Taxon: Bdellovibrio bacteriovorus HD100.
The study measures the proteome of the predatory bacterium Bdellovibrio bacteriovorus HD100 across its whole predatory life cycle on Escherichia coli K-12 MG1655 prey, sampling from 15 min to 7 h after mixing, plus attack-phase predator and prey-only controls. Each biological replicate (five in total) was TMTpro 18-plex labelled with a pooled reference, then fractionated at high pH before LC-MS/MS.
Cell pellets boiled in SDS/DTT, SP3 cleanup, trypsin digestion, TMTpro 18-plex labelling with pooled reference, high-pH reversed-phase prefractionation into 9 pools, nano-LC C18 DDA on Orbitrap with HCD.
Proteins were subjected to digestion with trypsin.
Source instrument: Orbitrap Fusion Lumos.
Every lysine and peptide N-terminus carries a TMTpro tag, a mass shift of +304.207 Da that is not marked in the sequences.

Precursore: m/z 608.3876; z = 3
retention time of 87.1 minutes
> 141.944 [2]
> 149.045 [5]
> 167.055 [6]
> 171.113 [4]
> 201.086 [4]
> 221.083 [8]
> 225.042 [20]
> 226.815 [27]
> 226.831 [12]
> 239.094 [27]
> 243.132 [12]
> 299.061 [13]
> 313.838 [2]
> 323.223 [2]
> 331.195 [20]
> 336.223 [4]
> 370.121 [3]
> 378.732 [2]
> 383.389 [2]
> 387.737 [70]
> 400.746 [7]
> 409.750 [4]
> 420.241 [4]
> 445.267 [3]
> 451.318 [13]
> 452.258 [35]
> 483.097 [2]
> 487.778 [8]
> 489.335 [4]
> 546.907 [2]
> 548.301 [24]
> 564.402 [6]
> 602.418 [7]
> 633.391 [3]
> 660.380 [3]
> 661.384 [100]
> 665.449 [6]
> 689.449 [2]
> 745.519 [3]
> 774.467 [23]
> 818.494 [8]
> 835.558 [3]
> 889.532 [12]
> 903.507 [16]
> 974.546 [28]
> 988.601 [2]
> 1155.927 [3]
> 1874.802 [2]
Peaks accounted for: y1 at 451.318, b6 at 889.532, b5 at 818.494, b3 at 602.418, y2 at 564.402, y3 at 665.449, b2 at 489.335, y5 at 835.558, b4 at 689.449, b7 at 988.601
Candidate peptides: {"LALSEAVGLTLK": "90%"}
PTMs: only the fixed ones
Formula: C71[13C]14H149N15[15N]4O23
Monoisotopic mass: 1822.1425 Da
Mass error: -0.8 ppm
Intensity explained: 11%
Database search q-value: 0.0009
Source protein: Arginine--tRNA ligase (argS, Q6MLI2)
Protein's organism: Bdellovibrio bacteriovorus
Observed mass: 1822.141 Da